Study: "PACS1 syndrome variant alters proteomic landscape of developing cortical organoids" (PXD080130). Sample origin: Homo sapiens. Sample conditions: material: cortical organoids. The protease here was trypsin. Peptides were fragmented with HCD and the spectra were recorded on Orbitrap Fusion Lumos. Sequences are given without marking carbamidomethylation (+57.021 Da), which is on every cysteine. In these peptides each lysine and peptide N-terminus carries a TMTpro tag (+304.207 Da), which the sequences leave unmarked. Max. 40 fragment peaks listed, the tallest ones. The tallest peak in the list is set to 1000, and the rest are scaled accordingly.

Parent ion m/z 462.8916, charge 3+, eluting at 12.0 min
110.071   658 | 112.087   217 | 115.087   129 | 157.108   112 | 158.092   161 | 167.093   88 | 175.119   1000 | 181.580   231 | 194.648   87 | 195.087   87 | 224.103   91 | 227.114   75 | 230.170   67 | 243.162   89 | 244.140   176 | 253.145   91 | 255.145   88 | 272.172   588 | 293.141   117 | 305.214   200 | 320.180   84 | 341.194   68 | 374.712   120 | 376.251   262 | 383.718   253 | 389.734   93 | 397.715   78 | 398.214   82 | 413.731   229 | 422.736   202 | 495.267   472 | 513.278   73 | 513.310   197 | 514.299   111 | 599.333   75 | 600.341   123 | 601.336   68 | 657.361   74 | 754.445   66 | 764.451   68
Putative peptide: AHSGHPGS(ph)PR
How sure: very strong, 99%
Molecular formula: C49[13C]7H89N18[15N]2O19P; Calculated monoisotopic mass: 1385.6526 Da; Error: +0.3 ppm; Bonds covered: 7 of 9; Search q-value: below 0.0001; Taxon: Homo sapiens; Residues the ladder does not order: P6-S8
Peak labels:
175.119	y_1 +R
272.172	y_2 +P
376.251	b_1 +A
513.310	b_2 +H
600.341	b_3 +S
657.361	b_4 +G
397.715	b_5^2+ +H
157.108	y_1-H2O
158.092	y_1-NH3
255.145	y_2-NH3
341.194	y_3-H3PO4
398.214	y_4-H3PO4
495.267	y_5-H3PO4
320.180	b_4-H2O^2+
167.093	internal-GH-CO
195.087	internal-GH
110.071	Imm-H
112.087	Imm-R-NH3
305.214	intact tag